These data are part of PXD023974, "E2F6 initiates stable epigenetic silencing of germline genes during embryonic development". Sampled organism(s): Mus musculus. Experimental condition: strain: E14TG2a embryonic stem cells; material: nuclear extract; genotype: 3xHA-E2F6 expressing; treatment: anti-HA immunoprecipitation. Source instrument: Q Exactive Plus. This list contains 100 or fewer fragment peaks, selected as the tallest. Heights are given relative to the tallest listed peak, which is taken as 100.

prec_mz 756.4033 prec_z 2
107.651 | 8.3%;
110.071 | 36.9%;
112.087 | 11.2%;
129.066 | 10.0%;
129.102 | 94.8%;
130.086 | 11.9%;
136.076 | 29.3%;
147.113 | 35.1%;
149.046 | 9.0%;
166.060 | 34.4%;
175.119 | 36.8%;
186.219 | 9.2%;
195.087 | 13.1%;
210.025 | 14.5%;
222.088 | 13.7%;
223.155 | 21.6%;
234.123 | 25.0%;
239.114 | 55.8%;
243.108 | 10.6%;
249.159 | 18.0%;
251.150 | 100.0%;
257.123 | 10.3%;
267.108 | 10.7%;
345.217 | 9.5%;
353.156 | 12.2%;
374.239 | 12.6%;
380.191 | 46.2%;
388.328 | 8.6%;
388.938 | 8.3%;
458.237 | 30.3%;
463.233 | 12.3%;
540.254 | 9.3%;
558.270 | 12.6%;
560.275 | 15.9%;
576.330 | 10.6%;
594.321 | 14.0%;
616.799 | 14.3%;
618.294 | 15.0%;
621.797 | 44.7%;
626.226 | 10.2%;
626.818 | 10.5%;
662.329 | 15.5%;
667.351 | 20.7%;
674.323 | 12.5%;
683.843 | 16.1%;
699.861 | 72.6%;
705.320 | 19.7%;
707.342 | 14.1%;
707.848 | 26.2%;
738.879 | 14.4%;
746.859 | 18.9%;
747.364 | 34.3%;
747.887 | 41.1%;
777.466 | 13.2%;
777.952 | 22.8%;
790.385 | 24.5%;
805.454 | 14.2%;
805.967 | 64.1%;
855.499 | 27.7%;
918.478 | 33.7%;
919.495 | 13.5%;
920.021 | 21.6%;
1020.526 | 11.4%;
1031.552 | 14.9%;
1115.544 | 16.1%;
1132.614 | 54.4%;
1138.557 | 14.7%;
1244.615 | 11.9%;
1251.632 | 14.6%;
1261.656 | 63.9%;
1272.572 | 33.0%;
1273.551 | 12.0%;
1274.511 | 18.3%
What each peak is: b(2) = 251.150 | y(1)-H2O = 129.102 | y(11)^2 = 699.861 | y(10) = 1261.656 | int HE-CO = 239.114 | y(9) = 1132.614 | b(3) = 380.191 | precursor-NH3^2 = 747.887 | H immonium = 110.071 | y(1) = 147.113 | y(7) = 918.478 | y(6) = 790.385 | a(2) = 223.155 | y(5) = 662.329 | b(10)-NH3^2 = 618.294 | b(9) = 1138.557 | b(5) = 594.321 | y(7) iso1 = 919.495 | y(3) = 374.239 | b(4)-H2O = 463.233 | y(1)-NH3 = 130.086 | y(10)-NH3 = 1244.615 | int HE = 267.108 | int QN = 243.108
Proposed peptides:
- LHETLKQC(cam)QNLK (prob. 0.99)
Modifications: carbamidomethylation on C8
Precursor mass error: -0.4 ppm
Backbone bonds with an ion: 8 of 11
From protein: Nuclear mitotic apparatus protein 1 (Numa1, E9Q7G0)
Residues: 290-301
Species: Mus musculus
Order not fixed by the main ion series: T4-L5, C8-Q9, N10-L11